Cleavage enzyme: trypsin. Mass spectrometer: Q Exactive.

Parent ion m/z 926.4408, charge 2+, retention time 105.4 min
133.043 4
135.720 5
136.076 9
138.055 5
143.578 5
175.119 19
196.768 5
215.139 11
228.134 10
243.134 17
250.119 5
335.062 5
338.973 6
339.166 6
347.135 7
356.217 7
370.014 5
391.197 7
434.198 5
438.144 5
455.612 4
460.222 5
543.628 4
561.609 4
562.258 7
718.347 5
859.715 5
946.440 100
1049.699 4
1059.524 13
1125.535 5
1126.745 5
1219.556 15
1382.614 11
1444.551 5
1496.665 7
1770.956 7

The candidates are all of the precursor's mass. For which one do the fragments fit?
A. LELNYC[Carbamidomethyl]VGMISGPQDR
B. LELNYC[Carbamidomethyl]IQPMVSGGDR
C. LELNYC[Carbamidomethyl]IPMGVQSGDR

C, LELNYC[Carbamidomethyl]IPMGVQSGDR. b and y ions matched to peaks: 7 for A, 8 for B and 11 for C.

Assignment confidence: 0.99
Peak assignments: 175.119 = y1 +R; 434.198 = y4 +SGD; 562.258 = y5 +Q; 718.347 = y7 +GV; 946.440 = y9 +PM; 1059.524 = y10 +I; 1219.556 = y11 +C[Carbamidomethyl]; 1382.614 = y12 +Y; 1496.665 = y13 +N; 243.134 = b2 +LE; 356.217 = b3 +L; 215.139 = a2; 228.134 = internal-LN; 391.197 = internal-LNY; 438.144 = internal-NYC[Carbamidomethyl]; 133.043 = Imm-C(cam); 136.076 = Imm-Y